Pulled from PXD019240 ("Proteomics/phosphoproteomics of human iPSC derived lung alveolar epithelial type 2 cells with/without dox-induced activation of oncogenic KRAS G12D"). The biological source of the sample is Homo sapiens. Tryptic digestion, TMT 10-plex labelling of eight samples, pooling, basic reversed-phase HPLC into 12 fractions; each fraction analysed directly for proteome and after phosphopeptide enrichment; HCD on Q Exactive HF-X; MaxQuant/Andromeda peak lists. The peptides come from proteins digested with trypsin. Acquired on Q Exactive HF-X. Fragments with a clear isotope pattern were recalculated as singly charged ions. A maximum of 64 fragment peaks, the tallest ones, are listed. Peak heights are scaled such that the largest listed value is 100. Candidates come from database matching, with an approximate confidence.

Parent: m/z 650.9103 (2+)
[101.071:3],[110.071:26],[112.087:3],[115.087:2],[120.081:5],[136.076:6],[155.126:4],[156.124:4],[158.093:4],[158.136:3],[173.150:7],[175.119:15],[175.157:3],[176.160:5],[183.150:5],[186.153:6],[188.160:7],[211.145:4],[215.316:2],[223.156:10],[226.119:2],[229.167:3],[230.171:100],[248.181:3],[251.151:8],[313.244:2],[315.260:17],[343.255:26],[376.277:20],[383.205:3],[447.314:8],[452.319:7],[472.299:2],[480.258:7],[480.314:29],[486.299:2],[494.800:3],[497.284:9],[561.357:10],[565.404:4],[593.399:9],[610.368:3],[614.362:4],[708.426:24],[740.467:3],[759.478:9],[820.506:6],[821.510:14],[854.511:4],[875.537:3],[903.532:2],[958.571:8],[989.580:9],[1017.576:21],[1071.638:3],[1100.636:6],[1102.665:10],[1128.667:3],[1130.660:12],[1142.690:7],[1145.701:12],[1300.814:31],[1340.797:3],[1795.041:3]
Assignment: (+229.16)-LHIFNAK(+229.16)
Confidence: 0.99
Calculated mass: 1299.8069 Da | Precursor mass error: -0.6 ppm | Matched intensity: 58% | Cleavages seen: 6 of 6 | Measured neutral mass: 1299.806 Da | Order not shown by the fragments: none
Matched peaks: 110.071: immonium H; 120.081: immonium F; 230.171: whole tag; 315.260: a1; 343.255: b1; 376.277: y1; 447.314: y2; 452.319: a2; 480.314: b2; 561.357: y3; 565.404: a3; 593.399: b3; 708.426: y4; 740.467: b4; 821.510: y5; 854.511: b5; 958.571: y6; 1300.814: precursor